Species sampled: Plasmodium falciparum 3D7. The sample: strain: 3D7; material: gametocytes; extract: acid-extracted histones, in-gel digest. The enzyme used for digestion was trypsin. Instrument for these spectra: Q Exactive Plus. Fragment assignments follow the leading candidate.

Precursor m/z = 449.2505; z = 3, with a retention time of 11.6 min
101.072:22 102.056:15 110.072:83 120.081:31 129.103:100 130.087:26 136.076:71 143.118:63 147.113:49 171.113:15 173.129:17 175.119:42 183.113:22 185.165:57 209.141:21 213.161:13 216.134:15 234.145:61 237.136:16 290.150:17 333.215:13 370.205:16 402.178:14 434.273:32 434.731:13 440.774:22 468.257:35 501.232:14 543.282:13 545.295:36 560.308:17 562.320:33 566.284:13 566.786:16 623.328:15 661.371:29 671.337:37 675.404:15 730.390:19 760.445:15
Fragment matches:
- 147.113: y1+
- 234.145: y2+
- 333.215: y3+
- 562.320: y5+
- 675.404: y6+
- 171.113: b2+
- 543.282: b5+
- 671.337: b6+
- 129.103: y1-H2O+
- 130.087: y1-NH3+
- 216.134: y2-H2O+
- 545.295: y5-NH3+
- 143.118: a2+
- 501.232: internal KDEQ
- 101.072: Imm-Q
- 102.056: Imm-E
Peptide: GLKDEQLQTVSK
Reliability: near certain
Modified residues: none; Molecular formula: C57H100N16O21; Calculated mass: 1344.7249 Da; Error: +3.5 ppm; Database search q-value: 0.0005; Source protein: ATPase (PF3D7_0626700, C6KTA3); Residues: 324-335; Protein's organism: Plasmodium falciparum; Stretches of unproven order: G1-L2, K3-E5, Q8-T9